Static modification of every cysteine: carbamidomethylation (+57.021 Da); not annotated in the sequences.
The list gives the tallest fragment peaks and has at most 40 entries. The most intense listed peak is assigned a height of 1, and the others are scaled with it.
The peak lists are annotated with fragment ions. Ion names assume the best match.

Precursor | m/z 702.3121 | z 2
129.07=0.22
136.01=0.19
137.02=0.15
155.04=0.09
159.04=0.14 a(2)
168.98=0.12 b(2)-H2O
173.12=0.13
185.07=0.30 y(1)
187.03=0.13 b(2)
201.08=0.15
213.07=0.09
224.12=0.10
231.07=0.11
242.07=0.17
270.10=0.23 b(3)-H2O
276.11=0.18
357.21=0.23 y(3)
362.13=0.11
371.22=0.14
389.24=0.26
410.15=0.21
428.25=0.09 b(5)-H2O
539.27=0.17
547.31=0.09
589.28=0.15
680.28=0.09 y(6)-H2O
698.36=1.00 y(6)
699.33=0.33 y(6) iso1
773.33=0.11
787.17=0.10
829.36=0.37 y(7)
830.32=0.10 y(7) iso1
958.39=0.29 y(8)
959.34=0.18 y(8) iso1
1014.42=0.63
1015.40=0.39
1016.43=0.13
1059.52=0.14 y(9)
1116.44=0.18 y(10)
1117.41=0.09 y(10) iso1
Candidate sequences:
1. EGTGTEMPMIGDR[+10.0083], 0.99
Formula: C49[13C]6H92N12[15N]4O22S2
Mass error: +0.0 ppm
Bonds covered: 8 of 12
Protein: Peptidyl-prolyl cis-trans isomerase FKBP4 (FKBP4, Q02790)
Species: Homo sapiens
Measured neutral mass: 1402.610 Da

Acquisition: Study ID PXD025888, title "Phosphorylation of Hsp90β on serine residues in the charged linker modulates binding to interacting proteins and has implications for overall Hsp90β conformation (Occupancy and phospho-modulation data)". The sample under study is from Homo sapiens. Data acquired on Orbitrap Fusion. MS2 resolution: low (0.5 m/z tolerance).